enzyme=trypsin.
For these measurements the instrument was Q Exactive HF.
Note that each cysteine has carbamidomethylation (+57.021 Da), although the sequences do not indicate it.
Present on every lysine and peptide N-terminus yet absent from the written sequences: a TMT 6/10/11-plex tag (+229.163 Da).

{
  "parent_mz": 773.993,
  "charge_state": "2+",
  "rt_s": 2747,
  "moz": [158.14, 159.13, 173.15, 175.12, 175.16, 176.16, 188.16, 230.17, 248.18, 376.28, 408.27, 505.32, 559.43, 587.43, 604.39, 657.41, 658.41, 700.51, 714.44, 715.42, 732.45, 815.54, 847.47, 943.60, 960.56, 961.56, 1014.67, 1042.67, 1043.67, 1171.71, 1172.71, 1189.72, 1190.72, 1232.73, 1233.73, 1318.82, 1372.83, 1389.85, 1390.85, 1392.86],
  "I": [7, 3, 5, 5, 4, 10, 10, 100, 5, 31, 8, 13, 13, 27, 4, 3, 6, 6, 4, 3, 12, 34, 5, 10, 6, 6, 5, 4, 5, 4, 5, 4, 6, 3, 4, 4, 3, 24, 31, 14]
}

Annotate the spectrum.
y1 +K at 376.28; y2 +E at 505.32; y3 +V at 604.39; y4 +Q at 732.45; y5 +D at 847.47; y6 +L at 960.56; b1 +K at 587.43; b2 +L at 700.51; b3 +D at 815.54; b4 +Q at 943.60; b5 +V at 1042.67; b6 +E at 1171.71; y4-H2O at 714.44; y4-NH3 at 715.42; a1 at 559.43; a5 at 1014.67; intact tag at 230.17; y6+i at 961.56; b6+i at 1172.71

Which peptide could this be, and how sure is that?
1) KLDQVEK [0.99]

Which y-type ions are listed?
y1, y2, y3, y4, y5 and y6.